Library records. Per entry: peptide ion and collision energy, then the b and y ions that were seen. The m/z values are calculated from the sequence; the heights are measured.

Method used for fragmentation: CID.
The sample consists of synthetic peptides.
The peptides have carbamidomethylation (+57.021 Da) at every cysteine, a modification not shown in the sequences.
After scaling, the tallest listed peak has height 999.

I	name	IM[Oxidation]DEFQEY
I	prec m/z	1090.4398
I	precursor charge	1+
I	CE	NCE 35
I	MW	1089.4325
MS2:
909.366[999] "b7",780.323[370] "b6",652.265[180] "b5",505.196[140] "b4",586.251[80] "y4",830.320[50] "y6"
376.154[40] "b3",439.182[40] "y3",715.293[20] "y5",977.356[20] "y7"
END

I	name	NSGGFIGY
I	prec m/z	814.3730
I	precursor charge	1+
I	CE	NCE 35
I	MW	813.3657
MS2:
576.278[999] "b6",633.299[360] "b7",463.194[320] "b5",613.298[110] "y6",700.330[90] "y7",499.255[50] "y4"
556.277[50] "y5",352.187[40] "y3",316.125[30] "b4"
END

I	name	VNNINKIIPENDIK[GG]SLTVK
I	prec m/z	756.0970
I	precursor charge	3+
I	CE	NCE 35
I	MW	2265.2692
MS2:
679.370[999] "y11^2",909.552[799] "b8",913.523[270] "y15^2",789.483[240] "y6",856.501[190] "y14^2",1027.086[190] "y17^2"
735.912[170] "y12^2",796.468[170] "b7",739.404[140] "b13^2",1357.732[140] "y11",547.345[130] "y5",683.383[110] "b6"
970.065[110] "y16^2",566.322[100] "y9^2",441.246[90] "b4",682.862[90] "b12^2",902.567[80] "y7",555.289[70] "b5"
625.349[70] "b11^2",1011.055[70] "b17^2",1017.594[70] "y8",451.787[60] "y7^2",1135.647[60] "b10",328.162[50] "b3"
347.229[50] "y3",509.301[50] "y8^2",1131.637[50] "y9",342.195[40] "b6^2",398.737[40] "b7^2",460.313[40] "y4"
860.473[40] "b14^2",903.989[40] "b15^2",1060.589[40] "b18^2",1364.717[40] "b12",503.806[30] "b9^2",568.327[30] "b10^2"
630.843[30] "y10^2",792.454[30] "y13^2",960.531[30] "b16^2",1084.108[30] "y18^2",246.181[20] "y2",395.245[20] "y6^2"
455.279[20] "b8^2",1006.604[20] "b9",1249.690[20] "b11",1260.679[20] "y10"
END

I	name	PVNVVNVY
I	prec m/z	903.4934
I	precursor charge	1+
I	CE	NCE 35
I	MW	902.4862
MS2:
722.420[999] "b7",509.308[190] "b5",623.351[180] "b6",410.240[140] "b4",311.171[60] "b3"
END

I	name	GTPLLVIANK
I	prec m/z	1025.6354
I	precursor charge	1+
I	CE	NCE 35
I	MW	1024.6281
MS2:
867.566[999] "y8",581.366[739] "b6",445.277[637] "y4",694.450[478] "b7",765.487[391] "b8",879.530[362] "b9"
482.297[304] "b5",544.345[304] "y5",657.429[217] "y6",332.193[101] "y3",770.513[72] "y7",369.213[58] "b4"
END

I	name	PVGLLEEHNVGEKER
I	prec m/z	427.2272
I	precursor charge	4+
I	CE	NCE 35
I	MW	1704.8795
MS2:
503.927[999] "y13^3",670.334[220] "y11^2",484.749[200] "y8^2",613.792[170] "y10^2",447.225[160] "y11^3",536.950[120] "y14^3"
323.502[90] "y8^3",367.234[80] "b4",549.270[70] "y9^2",197.128[60] "b2",366.516[60] "y9^3",416.220[60] "y7^2"
609.361[60] "b6",480.318[40] "b5",755.386[40] "y13^2",618.321[30] "y5",175.119[20] "y1",304.162[20] "y2"
409.530[20] "y10^3",432.257[20] "y3",495.256[20] "b9^2",726.876[20] "y12^2",254.150[10] "b3",309.664[10] "y5^2"
511.263[10] "b14^3"
END

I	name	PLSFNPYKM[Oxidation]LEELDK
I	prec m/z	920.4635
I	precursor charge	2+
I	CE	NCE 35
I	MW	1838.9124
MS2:
815.395[999] "y13^2",1281.640[908] "y10",847.411[726] "b14^2",504.266[272] "y4",559.287[272] "b5",733.355[272] "b12^2"
871.937[272] "y14^2",893.428[272] "y7",1336.661[272] "b11",1465.703[272] "b12",375.224[182] "y3",633.309[182] "y5"
746.393[182] "y6",771.879[182] "y12^2",789.897[182] "b13^2",947.499[182] "b8",1021.523[182] "y8",1207.618[182] "b10"
1395.682[182] "y11",1578.787[182] "b13",1629.783[182] "y13",1693.814[182] "b14"
END

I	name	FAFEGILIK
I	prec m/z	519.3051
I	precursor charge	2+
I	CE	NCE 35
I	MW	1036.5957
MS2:
819.497[999] "y7",219.113[330] "b2",543.386[260] "y5",672.429[240] "y6",410.252[230] "y7^2",891.497[110] "b8"
495.224[100] "b4",890.535[90] "y8",366.181[70] "b3",373.281[70] "y3",778.413[50] "b7",260.197[40] "y2"
665.329[40] "b6",486.365[30] "y4"
END

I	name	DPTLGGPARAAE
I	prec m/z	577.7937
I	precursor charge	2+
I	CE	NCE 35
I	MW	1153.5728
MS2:
728.369[999] "y8",504.267[509] "b11^2",671.347[210] "y7",614.326[150] "y6",468.749[130] "b10^2",484.240[130] "b5"
427.219[110] "b4",841.453[110] "y9",541.262[100] "b6",314.135[90] "b3",1007.527[90] "b11",446.236[60] "y4"
520.280[60] "y11^2",936.490[60] "b10",471.754[50] "y10^2",865.453[50] "b9",433.230[30] "b9^2",942.500[30] "y10"
219.098[20] "y2",709.352[20] "b8",213.087[10] "b2",290.135[10] "y3"
END

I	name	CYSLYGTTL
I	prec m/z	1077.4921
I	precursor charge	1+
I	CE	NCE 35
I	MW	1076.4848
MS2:
946.398[999] "b8",845.350[687] "b7",687.281[624] "b5",554.282[562] "y5",667.366[291] "y6",754.398[291] "y7"
744.302[270] "b6",411.133[83] "b3",524.217[83] "b4",324.101[42] "b2"
END

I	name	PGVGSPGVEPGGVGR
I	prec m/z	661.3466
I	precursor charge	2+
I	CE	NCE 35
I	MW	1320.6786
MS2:
924.490[999] "y10",542.305[460] "y6",1068.543[170] "y12",398.203[150] "b5",780.389[150] "b9",495.256[140] "b6"
462.749[130] "y10^2",671.347[130] "y7",1011.522[90] "y11",827.437[80] "y9",651.346[50] "b8",877.441[50] "b10"
254.150[40] "b3",770.416[40] "y8",232.140[30] "y2",311.171[30] "b4",584.309[30] "y13^2",612.820[30] "y14^2"
1090.553[30] "b13",1167.612[30] "y13",445.252[20] "y5",506.265[20] "y11^2",388.230[10] "y4",534.775[10] "y12^2"
552.278[10] "b7",1147.574[10] "b14",1224.633[10] "y14"
END

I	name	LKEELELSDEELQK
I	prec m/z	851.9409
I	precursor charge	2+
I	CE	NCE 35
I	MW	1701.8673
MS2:
961.484[999] "y8",1090.526[829] "y9",646.341[689] "y5",1461.696[609] "y12",742.398[500] "b6",1203.610[470] "y10"
1057.541[450] "b9",761.368[440] "y6",1315.626[300] "b11",1556.769[260] "b13",517.298[250] "y4",613.356[240] "b5"
942.514[220] "b8",388.255[210] "y3",795.399[210] "y13^2",371.229[200] "b3",500.271[200] "b4",1428.710[200] "b12"
1332.653[190] "y11",1186.584[160] "b10",778.888[110] "b13^2",731.351[90] "y12^2",714.859[80] "b12^2",529.274[60] "b9^2"
275.171[40] "y2",602.309[40] "y10^2",242.186[30] "b2",424.703[30] "y7^2",855.482[30] "b7",545.767[20] "y9^2"
593.796[20] "b10^2",658.317[20] "b11^2",666.830[10] "y11^2"
END

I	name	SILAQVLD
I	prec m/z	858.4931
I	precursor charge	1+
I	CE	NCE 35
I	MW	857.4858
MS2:
612.372[999] "b6",725.456[889] "b7",658.377[171] "y6",513.303[146] "b5",545.293[110] "y5",385.245[73] "b4"
474.256[61] "y4",314.207[24] "b3",771.461[24] "y7"
END

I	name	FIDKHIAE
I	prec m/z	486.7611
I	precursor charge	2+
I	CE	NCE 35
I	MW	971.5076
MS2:
413.227[999] "y7^2",712.362[999] "y6",754.425[380] "b6",219.098[240] "y2",261.160[210] "b2",469.241[190] "y4"
825.462[190] "b7",377.716[160] "b6^2",597.336[110] "y5",641.341[100] "b5",148.060[80] "y1",376.187[70] "b3"
356.685[60] "y6^2",332.182[50] "y3",504.282[30] "b4"
END